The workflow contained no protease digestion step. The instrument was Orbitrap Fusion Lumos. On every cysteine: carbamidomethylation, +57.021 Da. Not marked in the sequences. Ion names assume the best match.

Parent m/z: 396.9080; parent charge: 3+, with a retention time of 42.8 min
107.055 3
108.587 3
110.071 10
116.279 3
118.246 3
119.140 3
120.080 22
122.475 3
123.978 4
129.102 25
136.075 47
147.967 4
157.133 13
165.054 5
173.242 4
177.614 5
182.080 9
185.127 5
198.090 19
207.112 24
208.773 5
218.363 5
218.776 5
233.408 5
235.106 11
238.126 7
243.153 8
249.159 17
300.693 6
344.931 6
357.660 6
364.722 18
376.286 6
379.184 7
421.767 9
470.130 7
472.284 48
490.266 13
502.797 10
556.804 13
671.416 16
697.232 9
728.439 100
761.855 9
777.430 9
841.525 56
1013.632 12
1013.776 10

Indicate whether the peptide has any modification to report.
No reportable modification.

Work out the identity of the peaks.
y7 at 728.439 | y8 at 841.525 | y4 at 472.284 | immonium Y at 136.075 | internal-AY-CO at 207.112 | y7++ at 364.722 | y6 at 671.416 | a2 at 157.133 | internal-AY at 235.106 | y9++ at 502.797 | y5++ at 300.693 | b2 at 185.127

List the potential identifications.
LAYLGAKPRSL
Certainty: 0.99

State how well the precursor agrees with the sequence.
The mass error is -0.4 ppm, as the calculated m/z is 396.9082.